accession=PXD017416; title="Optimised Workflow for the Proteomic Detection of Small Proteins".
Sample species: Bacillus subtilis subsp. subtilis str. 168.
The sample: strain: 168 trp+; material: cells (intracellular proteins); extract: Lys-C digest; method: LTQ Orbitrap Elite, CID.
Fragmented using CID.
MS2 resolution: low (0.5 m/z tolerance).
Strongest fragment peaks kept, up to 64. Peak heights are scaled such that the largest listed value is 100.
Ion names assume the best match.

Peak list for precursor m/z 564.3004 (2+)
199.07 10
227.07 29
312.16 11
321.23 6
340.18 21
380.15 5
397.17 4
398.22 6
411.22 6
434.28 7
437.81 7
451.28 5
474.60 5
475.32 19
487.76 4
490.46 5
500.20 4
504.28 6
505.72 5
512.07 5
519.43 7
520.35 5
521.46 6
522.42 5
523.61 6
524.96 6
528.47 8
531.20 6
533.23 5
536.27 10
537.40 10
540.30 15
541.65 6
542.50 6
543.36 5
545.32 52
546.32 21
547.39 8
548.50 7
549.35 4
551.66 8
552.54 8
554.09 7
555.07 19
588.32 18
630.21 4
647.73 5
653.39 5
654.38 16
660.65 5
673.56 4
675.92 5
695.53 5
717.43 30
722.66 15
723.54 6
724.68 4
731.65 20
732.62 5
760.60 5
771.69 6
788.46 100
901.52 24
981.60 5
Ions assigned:
y4 475.32
y5 588.32
y6 717.43
y7 788.46
y8 901.52
y8(2+) 451.28
b2 227.07
b3 340.18
b4 411.22
b5 540.30
b6 653.39
b9 981.60
a2 199.07
a3 312.16
Peptide: [Delta:H(2)C(2)]-EAIAELEQAK
Reliability: fairly high, 85%
Intensity explained: 43%
Bonds covered: 6 of 9
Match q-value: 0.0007
Protein match: Large ribosomal subunit protein bL9 (rplI, P37437)
Residues: 57-66
Measured neutral mass: 1126.586 Da
Order taken from the database: E1-A2, E7-A9